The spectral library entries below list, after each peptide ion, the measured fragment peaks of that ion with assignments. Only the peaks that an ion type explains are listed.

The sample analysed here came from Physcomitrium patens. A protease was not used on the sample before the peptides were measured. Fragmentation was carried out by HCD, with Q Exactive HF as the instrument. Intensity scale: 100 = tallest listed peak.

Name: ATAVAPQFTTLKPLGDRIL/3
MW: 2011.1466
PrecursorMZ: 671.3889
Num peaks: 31
171.112 7 int. AV
173.092 11 b2
226.118 32 b3-H2O
226.155 3 int. KP
244.129 8 b3
272.161 3 int. TAV
297.155 5 int. APQ
315.203 5 a4
325.187 4 b4-H2O
343.198 13 b4
373.189 7 int. PQF
396.224 5 b5-H2O
401.287 4 y3
414.235 5 b5
573.337 4 y5
665.387 3 p-H2O^3
687.410 9 y12^2
742.925 3 y13-NH3^2
751.441 8 y13^2
783.472 35 y7
790.964 6 y14-H2O^2
791.460 8 y14-NH3^2
799.968 100 y14^2
835.486 60 y15^2
885.020 24 y16^2
911.567 11 y8
920.539 27 y17^2
1024.649 6 y9
1125.695 4 y10
1226.744 8 y11
1373.815 9 y12
Confidence: 0.99

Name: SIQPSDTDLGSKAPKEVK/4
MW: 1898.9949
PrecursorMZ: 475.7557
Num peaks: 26
173.129 100 a2
189.087 8 int. DT-CO
201.124 24 b2
203.067 4 int. SD
217.082 4 int. DT
226.155 6 int. PK
246.182 20 y2
300.120 4 int. PSD
329.183 11 b3
352.886 6 y10^3
472.282 28 y9^2
492.263 5 y14^3
492.598 5 y14^3+i
516.194 12 int. PSDTD
524.615 54 y15^3
528.825 26 y10^2
586.338 11 y11^2
600.373 18 y5
627.856 4 y12-H2O^2
636.862 19 y12^2
671.409 12 y6
685.369 4 y13-H2O^2
694.374 16 y13^2
728.885 9 y14-H2O^2
737.891 45 y14^2
943.556 7 y9
Confidence: 0.99

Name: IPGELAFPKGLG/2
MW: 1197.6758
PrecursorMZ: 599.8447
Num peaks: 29
120.081 9 Imm-F
155.081 8 int. PG
171.113 8 y2-H2O
183.149 12 a2
191.118 3 int. AF-CO
211.144 9 b2
219.113 6 int. AF
226.155 18 int. PK
268.166 4 b3
284.125 23 int. PGE
369.213 8 a4
396.261 11 int. PKGL
397.209 27 b4
468.246 10 int. PGELA
471.293 43 y5
505.787 5 b10^2
534.299 5 y11-H2O^2
543.305 100 y11^2
581.333 6 b6
615.315 23 int. PGELAF
618.362 22 y6
689.399 26 y7
700.406 5 a7
728.399 11 b7
802.483 15 y8
931.525 5 y9
988.547 31 y10
1010.570 6 b10
1085.599 20 y11
Confidence: 0.99